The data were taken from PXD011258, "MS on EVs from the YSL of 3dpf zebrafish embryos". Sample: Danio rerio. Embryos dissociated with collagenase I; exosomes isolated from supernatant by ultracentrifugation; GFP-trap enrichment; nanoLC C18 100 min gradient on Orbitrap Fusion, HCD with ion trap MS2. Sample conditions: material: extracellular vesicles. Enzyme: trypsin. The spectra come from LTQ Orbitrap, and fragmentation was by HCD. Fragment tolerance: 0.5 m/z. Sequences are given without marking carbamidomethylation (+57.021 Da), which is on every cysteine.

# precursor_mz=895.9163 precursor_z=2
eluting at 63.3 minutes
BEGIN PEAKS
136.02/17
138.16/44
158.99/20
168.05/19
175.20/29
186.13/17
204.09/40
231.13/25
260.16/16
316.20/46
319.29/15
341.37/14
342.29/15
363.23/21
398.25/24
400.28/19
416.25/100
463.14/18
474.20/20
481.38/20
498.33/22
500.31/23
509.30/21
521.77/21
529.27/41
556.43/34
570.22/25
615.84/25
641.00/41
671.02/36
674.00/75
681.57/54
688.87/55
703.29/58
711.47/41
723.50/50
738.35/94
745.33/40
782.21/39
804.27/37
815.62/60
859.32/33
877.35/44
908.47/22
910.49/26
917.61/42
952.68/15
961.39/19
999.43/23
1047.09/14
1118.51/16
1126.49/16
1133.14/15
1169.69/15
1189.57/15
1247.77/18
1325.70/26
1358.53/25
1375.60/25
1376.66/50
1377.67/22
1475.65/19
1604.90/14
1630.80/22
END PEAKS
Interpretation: WEVEEMQDSKLPGDK - 98%
Modified residues: none
Calculated monoisotopic mass: 1789.8193 Da
Mass error: -0.7 ppm
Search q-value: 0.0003
Protein match: Calnexin (canx, F1QKS4)
Residues: 112-126
Observed mass: 1789.818 Da
Peak identities:
b2+: 316.20
y3+: 319.29
y4-H2O+: 398.25
y4+: 416.25
y5+: 529.27
y12++: 688.87
y13++: 738.35
b6+: 804.27
y8+: 859.32
y10+: 1118.51
y11+: 1247.77
b11-NH3+ or y12-H2O+: 1358.53
b11+: 1375.60
y12+: 1376.66
y12+ 13C: 1377.67
y13+: 1475.65
y14+: 1604.90